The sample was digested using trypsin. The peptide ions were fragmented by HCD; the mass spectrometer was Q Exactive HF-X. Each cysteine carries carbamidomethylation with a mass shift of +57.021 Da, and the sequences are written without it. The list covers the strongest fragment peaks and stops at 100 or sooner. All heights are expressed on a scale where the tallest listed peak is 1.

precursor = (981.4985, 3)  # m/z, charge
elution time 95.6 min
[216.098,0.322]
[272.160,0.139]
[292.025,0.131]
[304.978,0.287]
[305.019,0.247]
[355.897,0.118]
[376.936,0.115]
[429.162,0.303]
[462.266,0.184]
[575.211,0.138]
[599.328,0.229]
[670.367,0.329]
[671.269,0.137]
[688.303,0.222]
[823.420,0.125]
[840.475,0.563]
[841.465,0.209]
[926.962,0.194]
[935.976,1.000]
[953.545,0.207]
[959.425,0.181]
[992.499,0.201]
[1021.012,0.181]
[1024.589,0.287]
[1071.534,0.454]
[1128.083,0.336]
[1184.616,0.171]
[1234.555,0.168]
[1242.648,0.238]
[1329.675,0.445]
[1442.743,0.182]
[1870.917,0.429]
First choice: SQMNNLLTGLPESDISSMALGLAHSLSR
Estimated confidence: secure, 99%
Alternatives: none found
Chemical formula: C123H208N36O43S2; Theoretical neutral mass: 2941.4637 Da; Precursor mass error: +3.4 ppm; Share of listed intensity explained: 79%; Bonds covered: 16 of 27; Order taken from the database: S1-Q2, M3-N5, P11-D14, S17-M18, G21-L22, S25-R28
Annotated peaks: {"216.098": "b(2)", "272.160": "int(LTG)", "462.266": "y(4)", "575.211": "b(5)", "599.328": "y(5)", "670.367": "y(6)", "671.269": "b(6)-17", "688.303": "b(6)", "823.420": "y(8)-17", "840.475": "y(8)", "926.962": "y(18)-18^2", "935.976": "y(18)^2", "953.545": "y(9)", "992.499": "y(19)^2", "1021.012": "y(20)^2", "1024.589": "y(10)", "1071.534": "y(21)^2", "1128.083": "y(22)^2", "1184.616": "y(23)^2", "1242.648": "y(12)", "1329.675": "y(13)", "1442.743": "y(14)", "1870.917": "y(18)"}